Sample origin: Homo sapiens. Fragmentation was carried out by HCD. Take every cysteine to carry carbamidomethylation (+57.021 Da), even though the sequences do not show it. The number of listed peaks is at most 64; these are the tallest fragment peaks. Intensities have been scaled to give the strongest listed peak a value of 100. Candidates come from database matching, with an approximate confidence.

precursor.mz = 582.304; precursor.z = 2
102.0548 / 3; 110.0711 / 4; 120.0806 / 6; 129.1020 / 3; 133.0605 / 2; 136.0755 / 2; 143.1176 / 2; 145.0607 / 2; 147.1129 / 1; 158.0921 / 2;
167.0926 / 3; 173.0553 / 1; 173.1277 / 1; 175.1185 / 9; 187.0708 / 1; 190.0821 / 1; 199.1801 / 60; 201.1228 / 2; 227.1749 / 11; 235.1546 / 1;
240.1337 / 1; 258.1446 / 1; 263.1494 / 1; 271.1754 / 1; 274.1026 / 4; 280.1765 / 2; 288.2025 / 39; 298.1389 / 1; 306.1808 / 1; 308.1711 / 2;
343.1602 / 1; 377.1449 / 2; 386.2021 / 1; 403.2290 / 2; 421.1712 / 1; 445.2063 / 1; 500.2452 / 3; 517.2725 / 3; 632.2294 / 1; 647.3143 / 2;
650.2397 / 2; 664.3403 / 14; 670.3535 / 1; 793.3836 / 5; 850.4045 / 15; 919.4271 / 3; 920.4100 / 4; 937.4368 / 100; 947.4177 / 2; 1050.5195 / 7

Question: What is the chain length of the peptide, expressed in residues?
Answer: 10 amino acid residues.

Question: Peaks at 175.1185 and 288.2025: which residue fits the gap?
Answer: Gap 113.0840: leucine or isoleucine (L/I), residue mass 113.0841.

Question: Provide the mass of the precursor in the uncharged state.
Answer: Computed: 1162.593 Da. Method: (m/z − 1.00728) × 2.

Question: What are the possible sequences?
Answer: LISGEFNDLR
Est. probability: 99%

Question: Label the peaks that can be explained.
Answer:
937.4368,y8
199.1801,a2
288.2025,y2
850.4045,y7
664.3403,y5
227.1749,b2
175.1185,y1
1050.5195,y9
120.0806,imm(F)
793.3836,y6
274.1026,int. SGE
920.4100,y8-17
919.4271,y8-18
500.2452,y4-17
102.0548,imm(E)
517.2725,y4
201.1228,int. IS
403.2290,y3
377.1449,int. FND
145.0607,int. SG
647.3143,y5-17
158.0921,y1-17
173.1277,int. IS-28
421.1712,int. SGEF
271.1754,y2-17
258.1446,int. ISG
187.0708,int. GE
240.1337,int. ISG-18
343.1602,int. NDL
386.2021,y3-17

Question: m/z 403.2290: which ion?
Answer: m/z 403.2290 is assigned as y3, that is, the last 3 residues (DLR), charge 1+.